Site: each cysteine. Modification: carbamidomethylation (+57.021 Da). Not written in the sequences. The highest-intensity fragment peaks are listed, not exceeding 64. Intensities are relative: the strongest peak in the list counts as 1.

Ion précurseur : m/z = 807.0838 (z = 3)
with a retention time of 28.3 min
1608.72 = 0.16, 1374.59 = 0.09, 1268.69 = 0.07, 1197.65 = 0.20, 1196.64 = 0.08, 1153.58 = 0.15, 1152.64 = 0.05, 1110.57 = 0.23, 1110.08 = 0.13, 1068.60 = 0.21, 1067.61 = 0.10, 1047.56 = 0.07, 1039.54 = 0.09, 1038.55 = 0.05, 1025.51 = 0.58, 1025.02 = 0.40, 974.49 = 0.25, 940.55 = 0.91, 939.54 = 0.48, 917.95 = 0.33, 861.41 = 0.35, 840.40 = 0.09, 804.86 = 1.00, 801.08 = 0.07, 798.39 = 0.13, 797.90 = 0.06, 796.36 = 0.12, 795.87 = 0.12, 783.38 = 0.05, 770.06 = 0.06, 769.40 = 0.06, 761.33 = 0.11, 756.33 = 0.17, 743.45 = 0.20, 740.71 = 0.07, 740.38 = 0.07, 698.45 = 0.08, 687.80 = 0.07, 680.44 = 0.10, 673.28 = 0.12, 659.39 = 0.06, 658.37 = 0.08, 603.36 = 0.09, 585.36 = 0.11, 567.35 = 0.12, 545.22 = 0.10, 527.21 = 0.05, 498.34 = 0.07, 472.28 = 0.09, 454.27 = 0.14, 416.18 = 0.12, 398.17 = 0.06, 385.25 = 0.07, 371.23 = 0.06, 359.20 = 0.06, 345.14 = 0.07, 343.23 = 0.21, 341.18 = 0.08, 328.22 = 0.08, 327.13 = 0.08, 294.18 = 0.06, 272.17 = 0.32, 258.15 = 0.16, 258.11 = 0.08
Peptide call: LSGLTLLLPHGYEGQGPEHSSAR - 99%
Molecular formula: C106H167N31O34
Intensity explained: 47%
Backbone bonds with an ion: 12 of 22
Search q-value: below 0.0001
Protein: oxoglutarate dehydrogenase (succinyl-transferring) (sucA, Q1CZK3)
Precursor neutral mass: 2418.230 Da
Annotated peaks: y7 (783.38), y8 (840.40), y13 (1374.59), y13^2 (687.80), y14^2 (756.33), y15 (1608.72), y15^2 (804.86), y16^2 (861.41), y17^2 (917.95), y18^2 (974.49), y19^2 (1025.02), y21^2 (1110.08), y21^3 (740.38), y22^2 (1153.58), b3 (258.15), b4 (371.23), b5 (472.28), b6 (585.36), b7 (698.45), y15-H2O^2 (795.87), y15-NH3^2 (796.36), b5-H2O (454.27), b6-H2O (567.35), b7-H2O (680.44), a4 (343.23), prec-H2O^3 (801.08), internal LTL (328.22)
Another precursor seems to contribute: AADSAEQPALCLIPR [z=2] - b3 (258.11), y2 (272.17), b4 (345.14), y3 (385.25), b5 (416.18), b6 (545.22), y5 (658.37), b7 (673.28), y8 (939.54), y9 (1067.61)

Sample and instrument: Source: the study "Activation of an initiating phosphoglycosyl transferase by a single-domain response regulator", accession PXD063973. Sample origin: Myxococcus xanthus DK 1622. Sample conditions: strain: DK1622 background; material: cells. The digestion used trypsin. Tandem mass spectra were obtained on Orbitrap Exploris 480 by means of HCD fragmentation.